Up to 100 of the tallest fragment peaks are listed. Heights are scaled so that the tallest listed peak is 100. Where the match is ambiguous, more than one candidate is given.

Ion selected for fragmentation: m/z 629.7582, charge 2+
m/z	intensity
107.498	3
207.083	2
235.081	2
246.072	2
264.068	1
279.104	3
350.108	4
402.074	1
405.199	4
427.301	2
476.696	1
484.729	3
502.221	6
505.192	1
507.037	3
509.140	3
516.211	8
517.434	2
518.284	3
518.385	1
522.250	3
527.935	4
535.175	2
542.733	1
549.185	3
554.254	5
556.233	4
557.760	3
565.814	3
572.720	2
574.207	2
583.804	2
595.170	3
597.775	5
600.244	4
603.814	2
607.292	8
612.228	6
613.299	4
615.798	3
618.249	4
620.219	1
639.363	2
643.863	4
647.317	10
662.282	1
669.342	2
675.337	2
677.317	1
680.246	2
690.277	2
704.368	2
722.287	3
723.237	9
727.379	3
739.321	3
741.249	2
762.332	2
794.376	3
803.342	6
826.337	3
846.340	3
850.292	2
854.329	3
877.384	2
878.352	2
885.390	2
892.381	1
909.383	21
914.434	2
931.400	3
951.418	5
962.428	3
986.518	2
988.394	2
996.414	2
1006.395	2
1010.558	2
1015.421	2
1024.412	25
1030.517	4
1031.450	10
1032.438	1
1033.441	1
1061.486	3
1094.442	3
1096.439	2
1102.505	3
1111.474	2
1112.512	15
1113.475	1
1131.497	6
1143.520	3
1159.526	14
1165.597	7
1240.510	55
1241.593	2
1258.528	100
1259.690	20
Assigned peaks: y3 405.20, y4 518.28, y5 647.32, y7 909.38, y8 1024.41, b6 741.25, b7 854.33, b9 1111.47, b9^2 556.23, y8-H2O 1006.40, b6-H2O 723.24, b9-NH3 1094.44
Proposed sequence: SFDDM[+15.9949]ELKEE [0.99]
Modifications: oxidation on M5 | Calculated mass: 1257.5071 Da | Precursor mass error: -4.2 ppm | Backbone bonds with an ion: 6 of 9 | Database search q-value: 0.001 | Observed mass: 1257.502 Da | Order not shown by the fragments: S1-F2, D4-M5, K8-E9

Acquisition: Sample: Caenorhabditis elegans. The digestion used Glu-C.